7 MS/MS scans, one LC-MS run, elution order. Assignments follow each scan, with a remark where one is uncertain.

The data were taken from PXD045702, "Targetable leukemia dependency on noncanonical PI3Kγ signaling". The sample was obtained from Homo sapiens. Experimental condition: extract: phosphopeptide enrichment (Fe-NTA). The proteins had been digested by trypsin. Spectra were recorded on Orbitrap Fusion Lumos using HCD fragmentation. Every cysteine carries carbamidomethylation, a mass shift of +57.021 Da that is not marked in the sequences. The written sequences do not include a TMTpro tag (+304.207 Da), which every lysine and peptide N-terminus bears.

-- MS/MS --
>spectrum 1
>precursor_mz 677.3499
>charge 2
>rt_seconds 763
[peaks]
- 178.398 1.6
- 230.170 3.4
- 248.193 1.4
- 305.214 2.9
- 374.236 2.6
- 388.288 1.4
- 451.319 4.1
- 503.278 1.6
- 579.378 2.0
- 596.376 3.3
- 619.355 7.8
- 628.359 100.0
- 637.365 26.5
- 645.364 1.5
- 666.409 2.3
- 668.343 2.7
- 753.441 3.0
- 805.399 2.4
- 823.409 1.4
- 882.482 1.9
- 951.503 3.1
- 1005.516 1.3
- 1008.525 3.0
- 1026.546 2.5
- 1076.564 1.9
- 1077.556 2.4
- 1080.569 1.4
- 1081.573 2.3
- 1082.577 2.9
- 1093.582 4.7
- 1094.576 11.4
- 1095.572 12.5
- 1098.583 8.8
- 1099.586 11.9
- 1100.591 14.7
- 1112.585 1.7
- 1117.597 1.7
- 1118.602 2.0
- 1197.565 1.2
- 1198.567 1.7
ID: S(ph)TDSGAK
Chance of being right: 98%
Not ruled out: nothing close
Mods: phosphorylation on S1; Molecular formula: C41[13C]14H95N10[15N]4O22P; Calculated monoisotopic mass: 1352.6834 Da
Marked peaks: cleaved tag at 305.214, y1 at 451.319, y3 at 579.378, p-H3PO4++ at 628.359, y4 at 666.409, p-H2O++ at 668.343, b6-H3PO4 at 805.399, y6 at 882.482

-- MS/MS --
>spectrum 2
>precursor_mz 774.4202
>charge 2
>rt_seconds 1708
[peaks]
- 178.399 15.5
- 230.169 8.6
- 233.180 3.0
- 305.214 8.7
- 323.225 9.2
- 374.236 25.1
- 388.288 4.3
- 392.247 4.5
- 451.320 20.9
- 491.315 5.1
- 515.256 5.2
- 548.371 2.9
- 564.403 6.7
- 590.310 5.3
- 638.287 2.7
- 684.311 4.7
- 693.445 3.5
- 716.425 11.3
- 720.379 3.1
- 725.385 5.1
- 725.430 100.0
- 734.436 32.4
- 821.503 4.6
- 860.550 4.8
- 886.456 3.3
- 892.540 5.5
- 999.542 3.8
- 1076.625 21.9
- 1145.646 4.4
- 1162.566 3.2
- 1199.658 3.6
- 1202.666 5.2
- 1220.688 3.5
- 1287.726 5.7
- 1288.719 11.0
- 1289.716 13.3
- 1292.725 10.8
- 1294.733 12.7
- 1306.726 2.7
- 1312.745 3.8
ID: S(ph)PSAQELK
Chance of being right: 98%
Not ruled out: nothing close
Mods: phosphorylation on S1; Molecular formula: C52[13C]14H113N12[15N]4O23P; Calculated monoisotopic mass: 1546.8253 Da
Marked peaks: cleaved tag at 305.214, y1 at 451.320, y2 at 564.403, b3-H2O at 638.287, y3 at 693.445, p-H3PO4++ at 725.430, y4 at 821.503, b6-H3PO4 at 886.456, y5 at 892.540, b7-H3PO4 at 999.542, y7 at 1076.625

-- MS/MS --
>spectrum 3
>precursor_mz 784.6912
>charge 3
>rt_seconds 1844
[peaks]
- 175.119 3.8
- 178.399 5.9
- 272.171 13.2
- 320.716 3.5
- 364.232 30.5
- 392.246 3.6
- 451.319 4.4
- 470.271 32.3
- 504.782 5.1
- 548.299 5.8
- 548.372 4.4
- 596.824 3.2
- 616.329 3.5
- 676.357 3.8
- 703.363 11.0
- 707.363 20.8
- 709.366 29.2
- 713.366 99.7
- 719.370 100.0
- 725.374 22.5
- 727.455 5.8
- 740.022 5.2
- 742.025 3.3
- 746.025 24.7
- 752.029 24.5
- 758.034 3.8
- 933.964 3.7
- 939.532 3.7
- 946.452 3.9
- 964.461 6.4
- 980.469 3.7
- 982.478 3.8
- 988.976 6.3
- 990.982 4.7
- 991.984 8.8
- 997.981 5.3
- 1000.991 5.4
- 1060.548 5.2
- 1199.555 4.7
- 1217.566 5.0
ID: SSS(ph)QSGSGPSS(ph)PDSVLRPR
Chance of being right: 35%
Not ruled out: SS(ph)SQSGSGPSS(ph)PDSVLRPR 35%; SSSQSGSGPS(ph)S(ph)PDSVLRPR 10%; SSSQS(ph)GSGPSS(ph)PDSVLRPR 5%
Marked peaks (first sequence): y1 at 175.119, y2 at 272.171, y5++ at 320.716, y6++ at 364.232, b1 at 392.246, y8++ at 470.271, y9-H3PO4++ at 504.782, b3-H3PO4 at 548.299, y11-H3PO4++ at 596.824, b4-H3PO4 at 676.357, y6 at 727.455, p-H3PO4+++ at 752.029, y8 at 939.532, b8-H3PO4 at 964.461

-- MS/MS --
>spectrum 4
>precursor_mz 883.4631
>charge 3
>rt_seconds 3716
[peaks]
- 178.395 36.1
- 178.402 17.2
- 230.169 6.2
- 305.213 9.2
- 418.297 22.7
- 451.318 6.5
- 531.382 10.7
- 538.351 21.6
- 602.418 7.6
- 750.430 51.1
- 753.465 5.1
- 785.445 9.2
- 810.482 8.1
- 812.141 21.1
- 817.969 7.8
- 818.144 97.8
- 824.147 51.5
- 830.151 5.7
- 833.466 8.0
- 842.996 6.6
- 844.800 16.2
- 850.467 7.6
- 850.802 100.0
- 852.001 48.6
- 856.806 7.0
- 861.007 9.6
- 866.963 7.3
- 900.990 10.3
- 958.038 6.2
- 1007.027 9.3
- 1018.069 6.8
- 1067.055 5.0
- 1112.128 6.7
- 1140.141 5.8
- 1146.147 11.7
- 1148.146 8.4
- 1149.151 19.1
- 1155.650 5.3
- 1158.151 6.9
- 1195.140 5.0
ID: ILATDVS(ph)SKNT(ph)PDSK
Chance of being right: 30%
Not ruled out: ILAT(ph)DVSSKNT(ph)PDSK 30%; ILATDVSS(ph)KNT(ph)PDSK 25%
Marked peaks (first sequence): cleaved tag at 305.213, b1 at 418.297, y1 at 451.318, b2 at 531.382, y2 at 538.351, b3 at 602.418, y4 at 750.430, b9-H3PO4++ at 753.465, b10-H3PO4++ at 810.482, y5-H3PO4 at 833.466, b10-H2O++ at 850.467, p-H3PO4+++ at 850.802, y10-H3PO4++ at 866.963, b11-H3PO4++ at 900.990, b13-H3PO4++ at 1007.027, y14-H3PO4++ at 1067.055

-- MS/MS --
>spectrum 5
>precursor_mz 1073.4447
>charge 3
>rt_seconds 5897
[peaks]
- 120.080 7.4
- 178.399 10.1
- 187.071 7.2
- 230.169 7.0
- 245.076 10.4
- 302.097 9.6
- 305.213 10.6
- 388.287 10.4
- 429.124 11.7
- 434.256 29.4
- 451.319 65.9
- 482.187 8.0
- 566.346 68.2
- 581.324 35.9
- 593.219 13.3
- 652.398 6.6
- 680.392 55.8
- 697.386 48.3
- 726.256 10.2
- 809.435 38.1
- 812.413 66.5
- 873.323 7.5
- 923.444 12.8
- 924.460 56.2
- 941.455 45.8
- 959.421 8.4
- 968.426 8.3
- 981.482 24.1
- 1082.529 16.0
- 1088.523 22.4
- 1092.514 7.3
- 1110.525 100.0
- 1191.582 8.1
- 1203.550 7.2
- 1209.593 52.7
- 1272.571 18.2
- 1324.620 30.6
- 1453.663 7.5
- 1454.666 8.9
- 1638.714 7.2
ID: EFVEDGEVDES(ph)DIS(ph)DFEDMDK
Chance of being right: 99%
Not ruled out: nothing close
Mods: phosphorylation on S11 and phosphorylation on S14; Molecular formula: C118[13C]14H200N24[15N]4O58P2S; Calculated monoisotopic mass: 3217.3108 Da
Marked peaks: imm F at 120.080, GE internal at 187.071, ED internal at 245.076, EDG internal at 302.097, cleaved tag at 305.213, b1 at 434.256, y1 at 451.319, y2 at 566.346, b2 at 581.324, a3 at 652.398, b3 at 680.392, y3 at 697.386, b4 at 809.435, y4 at 812.413, y5-H2O at 923.444, b5 at 924.460, y5 at 941.455, b6 at 981.482, a7 at 1082.529, y6 at 1088.523, b7-H2O at 1092.514, b7 at 1110.525, b8-H2O at 1191.582, y7 at 1203.550, b8 at 1209.593, y8-H3PO4 at 1272.571, b9 at 1324.620, b10 at 1453.663, b10 iso1 at 1454.666

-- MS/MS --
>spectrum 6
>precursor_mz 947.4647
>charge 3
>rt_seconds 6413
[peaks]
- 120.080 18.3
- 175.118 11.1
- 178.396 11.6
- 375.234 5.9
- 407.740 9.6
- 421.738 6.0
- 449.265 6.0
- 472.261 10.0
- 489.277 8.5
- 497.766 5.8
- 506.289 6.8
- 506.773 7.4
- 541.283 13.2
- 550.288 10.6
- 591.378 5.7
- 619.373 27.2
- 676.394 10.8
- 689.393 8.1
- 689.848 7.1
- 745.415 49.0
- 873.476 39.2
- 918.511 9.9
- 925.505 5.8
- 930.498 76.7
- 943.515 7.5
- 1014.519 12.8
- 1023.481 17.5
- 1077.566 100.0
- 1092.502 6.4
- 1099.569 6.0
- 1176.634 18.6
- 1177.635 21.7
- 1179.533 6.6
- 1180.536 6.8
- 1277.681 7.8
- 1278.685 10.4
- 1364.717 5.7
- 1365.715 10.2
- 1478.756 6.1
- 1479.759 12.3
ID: GSGLGS(ph)PTSSFNSTVFGPSSLNSLR
Chance of being right: 99%
Not ruled out: nothing close
Mods: phosphorylation on S6; Molecular formula: C113[13C]7H192N31[15N]2O44P; Calculated monoisotopic mass: 2839.3714 Da
Marked peaks: imm F at 120.080, y1 at 175.118, y3 at 375.234, b2 at 449.265, y4 at 489.277, b3 at 506.289, a4 at 591.378, b4 at 619.373, b5 at 676.394, y6 at 689.393, b6-H3PO4 at 745.415, y8 at 873.476, y9 at 930.498, b8-H3PO4 at 943.515, b8-H2O at 1023.481, y10 at 1077.566, y11 at 1176.634, y11 iso1 at 1177.635, y12 at 1277.681, y12 iso1 at 1278.685, y13 at 1364.717, y14 at 1478.756

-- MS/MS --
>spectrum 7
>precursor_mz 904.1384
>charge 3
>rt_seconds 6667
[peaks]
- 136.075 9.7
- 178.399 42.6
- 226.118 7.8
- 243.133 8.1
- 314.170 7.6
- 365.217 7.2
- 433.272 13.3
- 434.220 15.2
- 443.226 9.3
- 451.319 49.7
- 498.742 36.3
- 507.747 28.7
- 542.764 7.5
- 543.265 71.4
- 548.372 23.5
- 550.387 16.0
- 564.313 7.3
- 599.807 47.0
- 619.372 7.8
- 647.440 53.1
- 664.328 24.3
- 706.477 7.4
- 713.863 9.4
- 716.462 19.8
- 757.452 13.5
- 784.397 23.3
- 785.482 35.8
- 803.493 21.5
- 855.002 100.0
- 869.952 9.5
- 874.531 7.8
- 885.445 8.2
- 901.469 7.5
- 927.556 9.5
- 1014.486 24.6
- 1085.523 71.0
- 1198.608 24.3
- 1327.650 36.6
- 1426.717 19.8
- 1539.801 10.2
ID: QMGYTEAIEVIQAASS(ph)PVK
Chance of being right: 95%
Not ruled out: nothing close
Mods: phosphorylation on S16; Molecular formula: C104[13C]14H195N24[15N]4O39PS; Calculated monoisotopic mass: 2709.3946 Da
Marked peaks: imm Y at 136.075, IE internal at 243.133, EAI internal at 314.170, b1 at 433.272, y1 at 451.319, y2 at 550.387, b2 at 564.313, y3 at 647.440, y4-H3PO4 at 716.462, b4 at 784.397, y5-H3PO4 at 803.493, y6-H3PO4 at 874.531, b5 at 885.445, y5 at 901.469, b6 at 1014.486, b7 at 1085.523, b8 at 1198.608, b9 at 1327.650, b10 at 1426.717, b11 at 1539.801